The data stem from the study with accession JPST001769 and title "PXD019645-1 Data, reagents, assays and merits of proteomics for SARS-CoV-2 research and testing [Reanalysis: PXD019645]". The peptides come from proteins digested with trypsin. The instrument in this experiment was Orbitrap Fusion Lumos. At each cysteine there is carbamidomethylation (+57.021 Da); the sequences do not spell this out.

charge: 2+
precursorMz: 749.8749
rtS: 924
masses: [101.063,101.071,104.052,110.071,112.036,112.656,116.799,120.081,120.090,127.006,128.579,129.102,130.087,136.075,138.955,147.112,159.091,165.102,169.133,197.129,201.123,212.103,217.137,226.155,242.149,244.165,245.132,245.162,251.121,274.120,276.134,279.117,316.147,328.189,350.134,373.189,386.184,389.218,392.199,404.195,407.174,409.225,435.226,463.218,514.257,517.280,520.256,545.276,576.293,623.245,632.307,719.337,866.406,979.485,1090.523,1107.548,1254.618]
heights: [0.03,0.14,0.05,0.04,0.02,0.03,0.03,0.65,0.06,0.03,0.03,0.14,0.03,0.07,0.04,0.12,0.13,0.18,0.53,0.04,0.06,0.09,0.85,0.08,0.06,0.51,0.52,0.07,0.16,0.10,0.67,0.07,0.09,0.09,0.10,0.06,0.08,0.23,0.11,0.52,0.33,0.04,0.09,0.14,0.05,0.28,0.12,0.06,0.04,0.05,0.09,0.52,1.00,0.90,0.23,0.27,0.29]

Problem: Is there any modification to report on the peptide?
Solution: No, there is none to report.

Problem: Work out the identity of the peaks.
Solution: 101.07 imm Q, 104.05 imm M, 120.08 imm F, 129.10 y1-H2O, 130.09 y1-NH3, 147.11 y1, 217.14 a2, 226.16 y2-H2O, 242.15 int. QL, 244.17 y2, 245.13 b2, 251.12 int. MF-CO, 274.12 int. IC, 276.13 int. FQ, 279.12 int. MF, 316.15 int. SDI, 350.13 int. FSD, 386.18 y3-H2O, 389.22 int. FQL, 392.20 b3, 404.20 y3, 407.17 int. MFQ, 463.22 int. LFSD, 517.28 y4, 520.26 b4, 545.28 y9-H2O^2, 632.31 y5, 719.34 y6, 866.41 y7, 979.49 y8, 1090.52 y9-NH3, 1107.55 y9, 1254.62 y10

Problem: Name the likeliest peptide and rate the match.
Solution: IMFQLFSDICPK - high, 99%

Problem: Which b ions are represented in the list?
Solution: b2, b3 and b4.